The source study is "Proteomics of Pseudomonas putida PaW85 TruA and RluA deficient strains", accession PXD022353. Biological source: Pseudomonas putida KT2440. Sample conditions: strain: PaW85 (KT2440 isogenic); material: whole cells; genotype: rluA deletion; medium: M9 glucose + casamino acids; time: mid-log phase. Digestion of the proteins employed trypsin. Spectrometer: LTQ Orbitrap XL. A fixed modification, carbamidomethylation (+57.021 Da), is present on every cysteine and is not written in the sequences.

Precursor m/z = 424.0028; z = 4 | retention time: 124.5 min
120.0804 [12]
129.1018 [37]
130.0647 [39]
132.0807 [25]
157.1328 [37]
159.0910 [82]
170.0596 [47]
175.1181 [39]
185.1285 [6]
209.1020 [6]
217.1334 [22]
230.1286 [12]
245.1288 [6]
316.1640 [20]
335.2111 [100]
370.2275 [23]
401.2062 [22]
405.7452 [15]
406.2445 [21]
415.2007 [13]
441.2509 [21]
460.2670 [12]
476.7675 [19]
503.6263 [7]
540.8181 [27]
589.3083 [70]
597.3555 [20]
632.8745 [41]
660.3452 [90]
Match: IAPFAIKAPDGRPLAR
Est. probability: 99%
Could also be: none
Modified residues: none
Theoretical neutral mass: 1691.9835 Da
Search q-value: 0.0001
Protein match: DUF748 domain-containing protein (PP_4704, Q88DW4)
Protein positions: 270-285
Protein's organism: Pseudomonas putida
Precursor neutral mass: 1691.982 Da
Ions assigned: y1 = 175.1181 | y6^2 = 335.2111 | y8^2 = 441.2509 | y9^2 = 476.7675 | y10^2 = 540.8181 | y11^2 = 597.3555 | y12^2 = 632.8745 | y14^3 = 503.6263 | b2 = 185.1285 | a2 = 157.1328 | int(APF) = 316.1640 | Imm-F = 120.0804